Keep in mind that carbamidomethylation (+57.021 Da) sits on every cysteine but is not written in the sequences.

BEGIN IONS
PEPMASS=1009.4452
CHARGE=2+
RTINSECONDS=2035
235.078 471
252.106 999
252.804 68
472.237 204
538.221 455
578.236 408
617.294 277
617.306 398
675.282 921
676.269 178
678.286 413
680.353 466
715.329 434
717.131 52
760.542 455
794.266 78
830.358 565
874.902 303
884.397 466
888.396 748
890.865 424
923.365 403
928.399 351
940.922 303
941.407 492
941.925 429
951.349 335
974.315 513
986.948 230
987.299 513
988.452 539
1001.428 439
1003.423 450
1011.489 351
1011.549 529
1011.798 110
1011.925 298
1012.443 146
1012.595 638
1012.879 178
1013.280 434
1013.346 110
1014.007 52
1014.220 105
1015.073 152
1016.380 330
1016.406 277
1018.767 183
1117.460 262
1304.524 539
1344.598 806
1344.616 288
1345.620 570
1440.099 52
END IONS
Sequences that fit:
1. HNPYYPEDTGQVFQVSH (strong, 85%)
Calculated mass: 2016.8966 Da
Error: -10.3 ppm
Matched intensity: 26%
Order taken from the database: P3-Y5, P6-D8, G10-V12, F13-V15, S16-H17
Peak labels:
252.106: b2
675.282: b5
888.396: b15²⁺
830.358: b14-NH3²⁺
235.078: b2-NH3
617.306: y5
874.902: y15-H2O²⁺
940.922: y16²⁺
1016.406: b8
1117.460: b9

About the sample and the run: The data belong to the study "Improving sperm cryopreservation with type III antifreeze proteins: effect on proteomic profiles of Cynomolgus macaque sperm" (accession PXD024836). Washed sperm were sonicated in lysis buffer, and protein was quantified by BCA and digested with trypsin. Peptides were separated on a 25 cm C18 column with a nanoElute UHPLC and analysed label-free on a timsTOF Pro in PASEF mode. Experimental condition: organism: Macaca fascicularis; material: sperm. Peptides were generated by digestion with trypsin. Acquired on timsTOF Pro.